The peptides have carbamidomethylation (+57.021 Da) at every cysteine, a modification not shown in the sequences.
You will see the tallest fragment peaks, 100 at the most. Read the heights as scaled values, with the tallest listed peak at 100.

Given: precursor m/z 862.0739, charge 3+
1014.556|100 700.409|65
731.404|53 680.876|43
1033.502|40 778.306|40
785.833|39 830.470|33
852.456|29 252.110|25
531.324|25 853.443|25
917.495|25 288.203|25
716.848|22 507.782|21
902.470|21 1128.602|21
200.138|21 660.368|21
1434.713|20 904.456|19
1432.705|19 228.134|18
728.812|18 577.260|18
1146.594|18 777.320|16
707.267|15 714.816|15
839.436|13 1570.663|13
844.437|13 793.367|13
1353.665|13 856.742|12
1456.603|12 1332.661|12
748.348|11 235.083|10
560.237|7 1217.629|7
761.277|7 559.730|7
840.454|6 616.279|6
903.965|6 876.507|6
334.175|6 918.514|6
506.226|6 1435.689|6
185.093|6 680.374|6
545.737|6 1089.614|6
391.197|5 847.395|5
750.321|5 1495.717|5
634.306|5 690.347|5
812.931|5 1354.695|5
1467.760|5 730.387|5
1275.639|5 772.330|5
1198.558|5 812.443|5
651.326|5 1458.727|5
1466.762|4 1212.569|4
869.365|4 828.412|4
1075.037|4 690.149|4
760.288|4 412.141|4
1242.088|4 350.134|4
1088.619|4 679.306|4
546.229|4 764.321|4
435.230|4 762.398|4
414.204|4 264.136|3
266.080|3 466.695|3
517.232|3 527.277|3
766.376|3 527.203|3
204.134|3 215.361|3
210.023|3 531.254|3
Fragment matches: 1014.556 = y10, 731.404 = y7, 778.306 = b7, 785.833 = b15^2+, 830.470 = y8, 252.110 = b2, 531.324 = y5, 917.495 = y9, 507.782 = y10^2+, 1128.602 = y11, 660.368 = y6, 728.812 = b14^2+, 777.320 = b15-17^2+, 707.267 = b6, 1570.663 = b15, 1353.665 = y14, 1456.603 = b14, 235.083 = b4^2+, 560.237 = b10^2+ iso1, 761.277 = b7-17, 559.730 = b10^2+, 616.279 = b11^2+, 903.965 = y18^2+, 185.093 = internal PS, 1467.760 = y15 iso1, 1466.762 = y15, 869.365 = b17-17^2+, 760.288 = b7-18, 412.141 = b3, 466.695 = b9^2+
Interpretation: NHCGTHAPGWLN[-17.0265]GANPSVAEGIVSR
Reliability: 70%
Precursor neutral mass: 2583.200 Da

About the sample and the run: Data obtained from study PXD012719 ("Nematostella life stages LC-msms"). Sample species: Nematostella vectensis. The digestion used trypsin. Fragment spectra were generated by HCD and measured on Q Exactive.